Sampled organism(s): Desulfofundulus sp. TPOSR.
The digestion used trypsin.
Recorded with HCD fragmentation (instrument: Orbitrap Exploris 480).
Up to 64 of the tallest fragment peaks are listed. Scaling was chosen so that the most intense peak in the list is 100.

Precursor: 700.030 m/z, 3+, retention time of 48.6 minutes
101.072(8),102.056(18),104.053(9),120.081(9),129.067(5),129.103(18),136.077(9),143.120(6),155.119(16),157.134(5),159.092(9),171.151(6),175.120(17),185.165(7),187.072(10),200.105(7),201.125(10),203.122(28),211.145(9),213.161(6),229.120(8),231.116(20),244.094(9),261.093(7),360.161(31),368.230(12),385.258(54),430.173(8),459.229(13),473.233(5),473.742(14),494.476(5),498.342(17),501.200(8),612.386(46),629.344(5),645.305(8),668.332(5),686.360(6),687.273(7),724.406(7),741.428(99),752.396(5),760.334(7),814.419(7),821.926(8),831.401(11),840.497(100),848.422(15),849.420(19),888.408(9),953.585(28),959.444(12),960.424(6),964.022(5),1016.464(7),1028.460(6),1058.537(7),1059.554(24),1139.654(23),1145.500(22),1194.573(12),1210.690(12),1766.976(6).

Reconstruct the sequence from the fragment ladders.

Precursor (3+) at m/z 700.030: neutral mass 2097.068 Da.

y series, C-terminal residue first, counted from water plus a proton (19.018):
y1 175.120: +156.102 = R
y3 385.258: +210.138 = maybe L/I + P; order not shown
y4 498.342: +113.084 = L/I
y5 612.386: +114.044 = N
y6 741.428: +129.042 = E
y7 840.497: +99.069 = V
y8 953.585: +113.088 = L/I
y? 1139.654: +186.069 = maybe W, or A + D, or E + G; order not shown
y? 1210.690: +71.036 = A
Going from the last y ion to the whole peptide (MH+): 887.39 = unidentified residues

b series | from N-terminus | start H+ (1.007):
b2 231.116: +230.109 = maybe E + T, or M + V; order not shown
b3 360.161: +129.045 = E
b4 459.229: +99.068 = V
b5 645.305: +186.076 = W
b6 760.334: +115.029 = D
b7 888.408: +128.074 = Q
b8 959.444: +71.036 = A
b9 1016.464: +57.020 = G
b10 1145.500: +129.036 = E

Sequence with mass gaps: <230.109>EVWDQAGELVENL<210.138>R. L = Leu or Ile.

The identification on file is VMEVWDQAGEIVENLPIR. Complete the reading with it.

The gap of 230.109 is VM, calculated 230.109.
The gap of 210.138 is PI, calculated 210.137.
Calculated mass 2097.056 Da; observed 2097.068 Da.

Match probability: 99%
Fragment annotation: y7 at 840.497 | y6 at 741.428 | y3 at 385.258 | y5 at 612.386 | b3 at 360.161 | a2 at 203.122 | y8 at 953.585 | y10 at 1139.654 | b10 at 1145.500 | b2 at 231.116 | immonium E at 102.056 | y4 at 498.342 | y1 at 175.120 | b4 at 459.229 | y3-NH3 at 368.230 | y11 at 1210.690 | b8 at 959.444 | int GE at 187.072 | int EV-CO at 201.125 | int LP at 211.145 | b7 at 888.408 | immonium M at 104.053 | int DQ at 244.094 | immonium W at 159.092 | immonium Q at 101.072 | b5 at 645.305 | int WDQ at 430.173 | int EV at 229.120 | int IV-CO at 185.165 | b9 at 1016.464 | y6-NH3 at 724.406 | int QA at 200.105 | b6 at 760.334 | int ME at 261.093 | int IV at 213.161 | int AG at 129.067